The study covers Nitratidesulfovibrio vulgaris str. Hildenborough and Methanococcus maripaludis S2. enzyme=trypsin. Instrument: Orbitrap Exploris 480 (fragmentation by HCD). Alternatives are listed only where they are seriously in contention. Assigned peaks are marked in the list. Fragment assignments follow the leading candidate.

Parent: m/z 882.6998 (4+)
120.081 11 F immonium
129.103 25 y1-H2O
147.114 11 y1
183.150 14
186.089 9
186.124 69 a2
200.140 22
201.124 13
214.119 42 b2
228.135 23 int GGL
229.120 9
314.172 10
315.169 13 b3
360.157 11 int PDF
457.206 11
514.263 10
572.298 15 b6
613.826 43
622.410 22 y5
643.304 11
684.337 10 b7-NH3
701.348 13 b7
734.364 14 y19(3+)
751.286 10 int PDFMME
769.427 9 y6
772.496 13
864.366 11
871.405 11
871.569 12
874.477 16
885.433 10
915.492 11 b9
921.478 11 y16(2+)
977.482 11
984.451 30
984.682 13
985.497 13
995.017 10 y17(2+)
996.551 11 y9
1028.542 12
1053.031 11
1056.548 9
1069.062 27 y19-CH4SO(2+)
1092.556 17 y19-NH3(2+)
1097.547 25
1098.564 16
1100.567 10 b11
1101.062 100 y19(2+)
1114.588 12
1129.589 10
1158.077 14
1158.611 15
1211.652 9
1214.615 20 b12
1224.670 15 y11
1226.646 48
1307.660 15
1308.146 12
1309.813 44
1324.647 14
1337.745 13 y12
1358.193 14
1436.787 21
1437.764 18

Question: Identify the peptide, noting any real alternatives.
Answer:
#1 NVTTGVELTGQNLPDFMMEILNNGGLM(ox)PHLKK (98%)
Probably co-isolated: ILIDEGDEVIIPIPTFTQYAISAK (3+, m/z 882.82): 1028.542 -> y9; 1129.589 -> y10; 1226.646 -> y11; 1436.787 -> y13